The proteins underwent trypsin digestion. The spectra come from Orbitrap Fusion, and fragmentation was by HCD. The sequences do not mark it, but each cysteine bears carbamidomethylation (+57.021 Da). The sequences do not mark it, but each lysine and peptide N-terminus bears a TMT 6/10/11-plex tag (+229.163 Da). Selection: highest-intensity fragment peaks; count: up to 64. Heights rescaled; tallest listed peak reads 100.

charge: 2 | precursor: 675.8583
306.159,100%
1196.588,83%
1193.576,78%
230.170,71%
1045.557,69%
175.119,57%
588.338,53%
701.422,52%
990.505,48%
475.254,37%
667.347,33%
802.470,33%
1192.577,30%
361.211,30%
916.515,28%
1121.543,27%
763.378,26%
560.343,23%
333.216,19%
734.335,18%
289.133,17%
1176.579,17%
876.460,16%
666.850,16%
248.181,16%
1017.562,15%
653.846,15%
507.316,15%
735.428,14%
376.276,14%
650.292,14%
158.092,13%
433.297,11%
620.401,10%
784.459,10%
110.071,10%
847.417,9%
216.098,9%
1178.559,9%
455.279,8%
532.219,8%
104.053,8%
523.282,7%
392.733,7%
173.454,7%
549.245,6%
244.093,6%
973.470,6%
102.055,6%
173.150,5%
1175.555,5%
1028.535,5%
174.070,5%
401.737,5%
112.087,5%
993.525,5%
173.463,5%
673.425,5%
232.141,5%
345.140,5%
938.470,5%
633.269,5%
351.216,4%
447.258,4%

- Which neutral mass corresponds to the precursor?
  First m/z − 1.00728, then × 2: 1349.702 Da.

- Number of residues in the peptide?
  Peptide length = 9 residues.

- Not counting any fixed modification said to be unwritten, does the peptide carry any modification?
  Negative.

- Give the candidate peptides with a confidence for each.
  MNILTNEMR (confidence 0.99)

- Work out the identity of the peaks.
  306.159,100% y2
1196.588,83% ?
1193.576,78% ?
230.170,71% intact tag
1045.557,69% b7
175.119,57% y1
588.338,53% b3
701.422,52% b4
990.505,48% y8
475.254,37% b2
667.347,33% precursor-NH3 2+
802.470,33% b5
1192.577,30% ?
361.211,30% b1
916.515,28% b6
1121.543,27% ?
763.378,26% y6
560.343,23% a3
333.216,19% a1
734.335,18% ?
289.133,17% y2-NH3
1176.579,17% ?
876.460,16% y7
666.850,16% precursor-H2O 2+
248.181,16% ?
1017.562,15% a7
653.846,15% ?
507.316,15% ?
735.428,14% ?
376.276,14% ?
650.292,14% y5
158.092,13% y1-NH3
433.297,11% ?
620.401,10% ?
784.459,10% b5-H2O
110.071,10% ?
847.417,9% ?
216.098,9% internal TN
1178.559,9% ?
455.279,8% ?
532.219,8% y4-NH3
104.053,8% immonium M
523.282,7% ?
392.733,7% ?
173.454,7% ?
549.245,6% y4
244.093,6% internal NE
973.470,6% y8-NH3
102.055,6% immonium E
173.150,5% ?
1175.555,5% ?
1028.535,5% b7-NH3
174.070,5% ?
401.737,5% ?
112.087,5% immonium R-NH3
993.525,5% ?
173.463,5% ?
673.425,5% a4
232.141,5% ?
345.140,5% internal TNE
938.470,5% ?
633.269,5% y5-NH3
351.216,4% ?
447.258,4% a2

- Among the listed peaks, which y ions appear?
  y1, y2, y4, y5, y6, y7 and y8.

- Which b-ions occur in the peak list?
  b1, b2, b3, b4, b5, b6 and b7.

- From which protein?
  Dynein axonemal heavy chain 17 (DNAH17, Q9UFH2), residues 4238 to 4246.